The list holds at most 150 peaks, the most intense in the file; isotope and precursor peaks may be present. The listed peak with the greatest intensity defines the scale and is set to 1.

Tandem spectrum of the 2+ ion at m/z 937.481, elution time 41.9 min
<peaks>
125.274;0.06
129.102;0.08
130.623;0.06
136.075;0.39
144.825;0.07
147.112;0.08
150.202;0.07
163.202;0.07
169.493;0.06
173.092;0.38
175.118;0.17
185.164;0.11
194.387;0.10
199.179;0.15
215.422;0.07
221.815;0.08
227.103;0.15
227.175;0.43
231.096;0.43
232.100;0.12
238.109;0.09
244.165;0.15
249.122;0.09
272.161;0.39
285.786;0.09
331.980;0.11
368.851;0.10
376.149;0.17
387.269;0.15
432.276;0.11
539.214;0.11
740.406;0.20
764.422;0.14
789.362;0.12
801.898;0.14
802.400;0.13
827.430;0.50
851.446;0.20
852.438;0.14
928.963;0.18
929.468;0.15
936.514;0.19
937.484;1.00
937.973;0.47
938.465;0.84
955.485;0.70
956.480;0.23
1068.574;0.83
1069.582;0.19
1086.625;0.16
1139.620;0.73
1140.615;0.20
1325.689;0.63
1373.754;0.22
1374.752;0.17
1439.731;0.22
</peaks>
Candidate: TAVYNWALQSSHEVIR 0.99
Modified residues: none; Molecular formula: C84H128N24O25; Theoretical neutral mass: 1872.9482 Da; Matched intensity: 52%; Bond coverage: 11 of 15; Protein: Serine/threonine-protein kinase ATR (ATR, Q13535); Neutral mass: 1872.947 Da; Residues the ladder does not order: T1-A2, S11-E13, V14-I15
Annotation: 175.12 y1+, 387.27 y3+, 740.41 y6+, 827.43 y7+, 955.49 y8+, 1068.57 y9+, 1139.62 y10+, 1325.69 y11+, 1439.73 y12+, 801.90 y13++, 851.45 y14++, 173.09 b2+, 272.16 b3+, 789.36 b7-NH3+, 244.17 a3+, 928.96 precursor-NH3++, 136.08 Imm-Y, 802.40 y13++ 13C, 929.47 precursor-NH3++ 13C, 956.48 y8+ 13C, 1069.58 y9+ 13C, 1140.62 y10+ 13C

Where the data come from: Taxonomy: Homo sapiens. The protease here was trypsin. Fragmentation was done with HCD.